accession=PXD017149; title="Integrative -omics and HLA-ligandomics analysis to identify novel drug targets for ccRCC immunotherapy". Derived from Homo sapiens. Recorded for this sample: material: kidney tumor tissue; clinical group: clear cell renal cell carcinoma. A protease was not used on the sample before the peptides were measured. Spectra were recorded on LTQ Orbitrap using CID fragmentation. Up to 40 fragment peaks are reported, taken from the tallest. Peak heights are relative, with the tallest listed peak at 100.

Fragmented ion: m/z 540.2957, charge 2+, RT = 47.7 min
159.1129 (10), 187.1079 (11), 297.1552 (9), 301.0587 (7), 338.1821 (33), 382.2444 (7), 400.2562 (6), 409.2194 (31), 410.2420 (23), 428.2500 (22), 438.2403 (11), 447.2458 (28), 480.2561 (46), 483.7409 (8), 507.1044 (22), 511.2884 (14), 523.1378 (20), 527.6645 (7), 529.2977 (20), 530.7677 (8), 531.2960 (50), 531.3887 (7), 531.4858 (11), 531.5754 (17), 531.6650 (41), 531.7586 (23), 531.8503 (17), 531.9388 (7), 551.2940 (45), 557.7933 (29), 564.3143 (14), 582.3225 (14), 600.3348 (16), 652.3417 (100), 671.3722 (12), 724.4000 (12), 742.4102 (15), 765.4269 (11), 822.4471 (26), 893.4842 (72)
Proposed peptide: SVAGLTAAAYR (0.99)
Mods: none
Share of listed intensity explained: 72%
Cleavages seen: 8 of 10
From protein: NADH dehydrogenase [ubiquinone] 1 alpha subcomplex subunit 11 (NDUFA11, Q86Y39)
Location: 30-40
Precursor neutral mass: 1078.577 Da
Order not shown by the fragments: S1-V2, Y10-R11
Identified fragments: y(2) 338.1821; y(3) 409.2194; y(4) 480.2561; y(5) 551.2940; y(6) 652.3417; y(7) 765.4269; y(8) 822.4471; y(9) 893.4842; y(9)²⁺ 447.2458; b(2) 187.1079; b(5) 428.2500; b(6) 529.2977; b(7) 600.3348; b(8) 671.3722; b(9) 742.4102; y(9)-H2O²⁺ 438.2403; b(4)-H2O 297.1552; b(5)-H2O 410.2420; b(6)-H2O 511.2884; b(7)-H2O 582.3225; b(9)-H2O 724.4000; a(2) 159.1129; a(5) 400.2562; precursor-H2O²⁺ 531.2960